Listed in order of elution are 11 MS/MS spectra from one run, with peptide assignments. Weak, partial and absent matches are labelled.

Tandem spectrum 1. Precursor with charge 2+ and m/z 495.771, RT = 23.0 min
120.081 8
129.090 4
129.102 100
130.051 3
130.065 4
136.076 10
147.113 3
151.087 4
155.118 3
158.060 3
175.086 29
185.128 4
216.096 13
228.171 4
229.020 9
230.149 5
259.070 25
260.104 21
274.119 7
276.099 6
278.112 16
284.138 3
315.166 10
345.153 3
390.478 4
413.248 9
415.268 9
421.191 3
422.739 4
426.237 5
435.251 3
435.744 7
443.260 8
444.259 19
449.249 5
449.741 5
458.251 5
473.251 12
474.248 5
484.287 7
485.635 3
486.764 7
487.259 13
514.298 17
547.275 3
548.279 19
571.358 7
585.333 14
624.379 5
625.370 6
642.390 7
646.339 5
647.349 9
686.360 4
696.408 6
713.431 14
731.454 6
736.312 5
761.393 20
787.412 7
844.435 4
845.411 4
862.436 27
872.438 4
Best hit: KTNVKAAW[Oxidation]G, 90%
Modifications: oxidation on W8
Molecular formula: C44H71N13O13
Theoretical neutral mass: 989.5294 Da
Source protein: Hemoglobin subunit alpha (HBA1, P69905)
Protein positions: 8-16
Measured neutral mass: 989.527 Da
Ion assignments:
ion	m/z
y8	862.436
y2-H2O	260.104
y7	761.393
y5	548.279
y2	278.112
b7	713.431
parent-NH3^2	487.259
internal KAAW[Oxidation]	473.251
internal TNV	315.166
internal NVKA	413.248
a4	415.268
y6	647.349
b4	443.260
b5	571.358
parent-H2O^2	486.764
b6	642.390
b7-NH3	696.408
b6-NH3	625.370
b4-NH3	426.237
b6-H2O	624.379
b2	230.149
b8-H2O^2	449.249
b8-NH3^2	449.741
b8^2	458.251
y8-NH3	845.411
y8-H2O	844.435
internal AAW[Oxidation]	345.153

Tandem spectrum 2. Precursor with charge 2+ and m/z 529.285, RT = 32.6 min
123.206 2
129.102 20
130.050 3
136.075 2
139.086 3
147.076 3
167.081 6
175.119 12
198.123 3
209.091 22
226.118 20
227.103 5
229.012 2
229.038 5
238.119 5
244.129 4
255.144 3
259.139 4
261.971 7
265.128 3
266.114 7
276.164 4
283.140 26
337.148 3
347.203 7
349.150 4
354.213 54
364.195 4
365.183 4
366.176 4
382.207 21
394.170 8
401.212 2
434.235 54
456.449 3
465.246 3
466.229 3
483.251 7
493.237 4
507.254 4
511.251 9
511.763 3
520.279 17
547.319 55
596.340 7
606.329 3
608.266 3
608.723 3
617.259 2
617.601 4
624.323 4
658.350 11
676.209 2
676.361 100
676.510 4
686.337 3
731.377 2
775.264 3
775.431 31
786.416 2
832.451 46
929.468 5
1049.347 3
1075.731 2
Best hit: KN[Ammonia-loss]GVELSATR, 40%
Measured neutral mass: 1056.555 Da
Ion assignments:
ion	m/z
y6	676.361
y5	547.319
a4	354.213
y4	434.235
y8	832.451
y7	775.431
b3	283.140
b2-NH3	209.091
b4	382.207
b2	226.118
parent-H2O^2	520.279
y1	175.119
y6-H2O	658.350
b5	511.251
y3	347.203
b3-NH3	266.114
a5	483.251
y9	929.468
y2	276.164
b4-H2O	364.195
b5-H2O	493.237
b4-NH3	365.183
y2-NH3	259.139
b6-H2O	606.329
a3	255.144
b3-H2O	265.128
a2	198.123

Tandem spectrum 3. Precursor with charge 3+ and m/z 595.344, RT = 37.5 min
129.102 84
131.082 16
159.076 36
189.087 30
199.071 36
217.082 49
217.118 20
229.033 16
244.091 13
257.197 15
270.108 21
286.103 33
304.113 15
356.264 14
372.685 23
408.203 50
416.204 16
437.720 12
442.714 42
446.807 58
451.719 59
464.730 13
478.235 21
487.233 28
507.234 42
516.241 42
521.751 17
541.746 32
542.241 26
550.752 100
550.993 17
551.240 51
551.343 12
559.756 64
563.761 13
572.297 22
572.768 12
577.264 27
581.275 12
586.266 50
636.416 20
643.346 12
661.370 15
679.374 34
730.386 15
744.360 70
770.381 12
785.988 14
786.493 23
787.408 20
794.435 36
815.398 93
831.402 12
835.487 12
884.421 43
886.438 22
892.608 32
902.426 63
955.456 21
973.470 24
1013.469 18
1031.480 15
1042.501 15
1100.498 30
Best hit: KKVAIIRT[Phospho]PPKSPATP, 30%
Measured neutral mass: 1783.010 Da
Ion assignments:
ion	m/z
b2^2	129.102
b8-H3PO4^2	446.807
y8	794.435
y12^2	679.374
b8-H3PO4	892.608
b15-H3PO4^2 13C	786.493
y2	217.118
b2	257.197
b15-H3PO4^2	785.988
b3	356.264

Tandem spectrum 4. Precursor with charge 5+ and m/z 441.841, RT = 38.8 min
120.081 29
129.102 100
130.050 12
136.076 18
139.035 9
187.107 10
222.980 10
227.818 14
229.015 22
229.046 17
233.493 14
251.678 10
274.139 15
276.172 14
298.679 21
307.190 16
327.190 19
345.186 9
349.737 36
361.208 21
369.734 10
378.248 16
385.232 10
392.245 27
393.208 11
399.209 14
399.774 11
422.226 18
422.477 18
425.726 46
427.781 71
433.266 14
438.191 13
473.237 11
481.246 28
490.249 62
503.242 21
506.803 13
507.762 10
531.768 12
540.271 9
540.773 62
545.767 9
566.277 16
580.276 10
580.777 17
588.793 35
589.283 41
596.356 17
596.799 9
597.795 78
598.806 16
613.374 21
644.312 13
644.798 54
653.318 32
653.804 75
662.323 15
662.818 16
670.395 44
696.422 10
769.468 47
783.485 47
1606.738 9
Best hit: KRLSQIGVENTEENRRLY, 90%
Modifications: none
Molecular formula: C93H157N31O31
Theoretical neutral mass: 2204.1662 Da
Source protein: Fructose-bisphosphate aldolase C (ALDOC, P09972)
Protein positions: 42-59
Measured neutral mass: 2204.169 Da
Ion assignments:
ion	m/z
y9^2	597.795
y10-NH3^2	653.804
y8^2	540.773
y7^2	490.249
b7	783.485
y6^2	425.726
y9-NH3^2	589.283
y9-H2O^2	588.793
y10-H2O^2	653.318
y7-H2O^2	481.246
b7^2	392.245
y5^2	361.208
b5	613.374
b5-NH3^2	298.679
immonium Y	136.076
b5-NH3	596.356
b5^2	307.190
y10^2	662.323
b8-NH3^2	433.266
y8-H2O^2	531.768

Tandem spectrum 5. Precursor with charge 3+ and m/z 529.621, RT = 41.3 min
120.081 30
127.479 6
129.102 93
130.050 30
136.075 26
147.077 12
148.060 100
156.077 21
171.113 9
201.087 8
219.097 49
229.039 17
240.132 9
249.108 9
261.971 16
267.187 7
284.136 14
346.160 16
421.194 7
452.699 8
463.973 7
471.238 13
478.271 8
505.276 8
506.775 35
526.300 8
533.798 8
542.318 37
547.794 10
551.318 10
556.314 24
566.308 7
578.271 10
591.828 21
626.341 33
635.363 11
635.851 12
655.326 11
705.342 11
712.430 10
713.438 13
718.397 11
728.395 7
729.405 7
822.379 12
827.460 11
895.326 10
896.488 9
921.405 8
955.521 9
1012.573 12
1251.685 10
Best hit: KTRE[Carbamidomethyl]GVVQGVASVAE, 65%
Measured neutral mass: 1585.841 Da
Ion assignments:
ion	m/z
y1	148.060
y2	219.097
b9^2	506.775
b12-H2O^2	626.341
y1-H2O	130.050
b10^2	556.314
b11^2	591.828
b9	1012.573
b7	827.460
b10-NH3^2	547.794
b12-H2O	1251.685
internal VA	171.113
b8	955.521
b8^2	478.271
y2-H2O	201.087
b6	728.395

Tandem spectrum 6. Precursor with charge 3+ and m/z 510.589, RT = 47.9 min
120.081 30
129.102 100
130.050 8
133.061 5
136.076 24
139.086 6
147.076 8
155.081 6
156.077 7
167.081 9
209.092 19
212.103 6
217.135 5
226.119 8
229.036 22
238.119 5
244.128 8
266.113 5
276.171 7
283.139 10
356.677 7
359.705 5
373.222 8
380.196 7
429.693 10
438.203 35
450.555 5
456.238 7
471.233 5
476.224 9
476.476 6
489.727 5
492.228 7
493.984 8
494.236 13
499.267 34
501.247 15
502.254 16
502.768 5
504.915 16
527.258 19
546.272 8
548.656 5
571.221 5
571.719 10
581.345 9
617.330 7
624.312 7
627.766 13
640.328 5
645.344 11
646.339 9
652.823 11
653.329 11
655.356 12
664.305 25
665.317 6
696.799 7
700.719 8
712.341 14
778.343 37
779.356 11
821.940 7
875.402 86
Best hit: KN[Ammonia-loss]GPFKPNYYRY, 75%
Measured neutral mass: 1528.745 Da
Ion assignments:
ion	m/z
y6	875.402
y5	778.343
y6^2	438.203
a5	499.267
immonium F	120.081
y4	664.305
immonium Y	136.076
b2-NH3	209.092
b5	527.258
parent-NH3^3	504.915
y7^2	502.254
y3	501.247
b6	655.356
y10^2 13C	653.329
y10^2	652.823
y6-NH3^2	429.693
b3	283.139
b2	226.119
internal PFK	373.222
y9^2	624.312
b4	380.196
internal FK	276.171
internal GP	155.081
internal PN	212.103
b3-NH3	266.113

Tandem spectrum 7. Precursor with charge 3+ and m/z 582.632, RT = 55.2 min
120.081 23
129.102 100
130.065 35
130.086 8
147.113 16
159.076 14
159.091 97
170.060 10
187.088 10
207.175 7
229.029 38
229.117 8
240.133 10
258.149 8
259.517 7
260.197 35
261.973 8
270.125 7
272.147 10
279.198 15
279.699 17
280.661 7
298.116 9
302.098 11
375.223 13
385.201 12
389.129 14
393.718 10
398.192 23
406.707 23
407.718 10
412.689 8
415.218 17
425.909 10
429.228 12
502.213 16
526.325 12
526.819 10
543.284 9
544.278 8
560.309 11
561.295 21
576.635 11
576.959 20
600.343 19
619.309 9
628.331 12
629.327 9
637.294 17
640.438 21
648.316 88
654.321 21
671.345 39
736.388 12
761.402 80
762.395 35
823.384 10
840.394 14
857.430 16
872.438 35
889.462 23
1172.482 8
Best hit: KEK[Carbamyl]NQWQLSADDLK, 75% or K[Carbamyl]EKNQWQLSADDLK, 10% or [Carbamyl]-KEKNQWQLSADDLK, 5%
Same sequence; the site is what is uncertain.
Source protein: 2',3'-cyclic-nucleotide 3'-phosphodiesterase (CNP, P09543)
Protein positions: 162-175
Measured neutral mass: 1744.874 Da
Ion assignments (best match):
ion	m/z
y1-H2O	129.102
immonium W	159.091
y6	648.316
y7	761.402
b5	671.345
y8-NH3	872.438
y2	260.197
y8	889.462
b5-NH3	654.321
y5	561.295
parent-NH3^3	576.959
b6	857.430
y1	147.113
internal SA	159.076
internal SADD	389.129
b6-NH3	840.394
y3	375.223
internal ADD	302.098
parent-H2O^3	576.635
b2-H2O	240.133
b4^2	272.147
b4	543.284
y1-NH3	130.086
b2	258.149
internal DL	229.117

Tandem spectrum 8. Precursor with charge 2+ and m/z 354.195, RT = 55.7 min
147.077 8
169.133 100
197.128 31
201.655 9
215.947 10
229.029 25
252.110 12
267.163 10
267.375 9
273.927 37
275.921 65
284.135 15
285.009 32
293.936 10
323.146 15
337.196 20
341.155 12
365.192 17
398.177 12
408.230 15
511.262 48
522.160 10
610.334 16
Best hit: PVIGGHAG, 98%
Modifications: none
Molecular formula: C31H50N10O9
Theoretical neutral mass: 706.3762 Da
Source protein: Malate dehydrogenase, mitochondrial (MDH2, P40926)
Protein positions: 195-202
Measured neutral mass: 706.375 Da
Ion assignments:
ion	m/z
a2	169.133
y6	511.262
b2	197.128
internal IGGH	365.192
y7	610.334
y3	284.135
y4-H2O	323.146
y4	341.155
internal GGH	252.110
y5	398.177
y2	147.077

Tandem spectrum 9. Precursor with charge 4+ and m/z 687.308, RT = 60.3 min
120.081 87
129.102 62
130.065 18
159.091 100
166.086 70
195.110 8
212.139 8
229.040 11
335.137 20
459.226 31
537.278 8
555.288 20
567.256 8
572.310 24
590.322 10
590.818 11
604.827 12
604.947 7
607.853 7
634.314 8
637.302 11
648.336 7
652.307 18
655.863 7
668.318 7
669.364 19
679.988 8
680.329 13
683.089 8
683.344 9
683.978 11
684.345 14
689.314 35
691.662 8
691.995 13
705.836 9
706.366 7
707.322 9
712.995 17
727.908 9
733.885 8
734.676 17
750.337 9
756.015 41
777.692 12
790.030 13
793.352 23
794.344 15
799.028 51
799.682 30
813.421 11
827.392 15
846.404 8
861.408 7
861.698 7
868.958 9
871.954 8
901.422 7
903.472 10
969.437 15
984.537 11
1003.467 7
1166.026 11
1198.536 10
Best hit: KEIRSQLESHSDQN[Deamidated]M[Oxidation]HQAEEWF, 70% or KEIRSQLESHSDQ[Deamidated]NM[Oxidation]HQAEEWF, 20%
Same sequence; the site is what is uncertain.
Source protein: Neurofilament medium polypeptide (NEFM, P07197)
Protein positions: 271-292
Measured neutral mass: 2745.203 Da
Ion assignments (best match):
ion	m/z
immonium W	159.091
immonium F	120.081
y1	166.086
b20^3	799.028
b19^3	756.015
b17^3	689.314
b18^3	712.995
b14^2	827.392
b16^2	969.437
b10^2	604.827
b8	984.537
b11^2	648.336

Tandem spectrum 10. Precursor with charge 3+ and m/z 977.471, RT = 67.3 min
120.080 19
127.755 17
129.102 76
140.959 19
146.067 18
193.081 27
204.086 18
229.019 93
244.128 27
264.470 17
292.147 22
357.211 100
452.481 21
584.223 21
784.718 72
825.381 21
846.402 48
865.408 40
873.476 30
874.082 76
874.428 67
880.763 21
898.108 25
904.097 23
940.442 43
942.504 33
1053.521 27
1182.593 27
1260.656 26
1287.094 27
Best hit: KDIPNENELQFQIKEC[Carbamidomethyl]HLNADTVSS as its M+1 isotope, 90%
Modifications: carbamidomethylation on C16
Molecular formula: C124H197N35O45S
Theoretical neutral mass: 2928.3924 Da
Source protein: AP-2 complex subunit beta (AP2B1, P63010)
Protein positions: 842-866
Measured neutral mass: 2929.391 Da (M+1 peak)
Ion assignments:
ion	m/z
b3	357.211
b8	940.442
y22^2	1287.094
b9	1053.521
b2	244.128
y2	193.081
y3	292.147
immonium F	120.080

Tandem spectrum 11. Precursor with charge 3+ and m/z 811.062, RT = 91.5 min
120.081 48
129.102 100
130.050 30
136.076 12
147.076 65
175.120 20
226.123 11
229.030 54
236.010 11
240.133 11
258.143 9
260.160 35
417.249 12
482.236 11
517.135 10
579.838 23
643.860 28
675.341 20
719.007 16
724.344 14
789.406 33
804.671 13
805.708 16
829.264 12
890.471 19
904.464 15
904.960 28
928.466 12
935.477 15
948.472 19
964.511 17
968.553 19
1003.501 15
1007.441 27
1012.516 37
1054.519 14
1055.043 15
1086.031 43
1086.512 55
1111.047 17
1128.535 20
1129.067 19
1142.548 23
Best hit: KETTEESIKETERFVSEM[Oxidation]LQ as its M+1 isotope, 60%
Measured neutral mass: 2430.164 Da (M+1 peak)
Ion assignments:
ion	m/z
y1	147.076
immonium F	120.081
b18^2	1086.031
y2	260.160
y1-NH3	130.050
b15^2 13C	904.960
b19^2	1142.548
b15^2	904.464
b17-H2O^2	1003.501
b2-H2O	240.133
b2	258.143

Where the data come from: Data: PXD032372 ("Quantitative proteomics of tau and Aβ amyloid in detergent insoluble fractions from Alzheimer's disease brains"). Organism: Homo sapiens. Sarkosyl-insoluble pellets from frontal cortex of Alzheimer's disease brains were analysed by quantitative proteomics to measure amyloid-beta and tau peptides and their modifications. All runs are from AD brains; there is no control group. Conditions of this sample: material: frontal cortex; clinical group: Alzheimer's disease. Protein cleavage by Lys-N. Fragment spectra were generated by HCD and measured on Orbitrap Eclipse.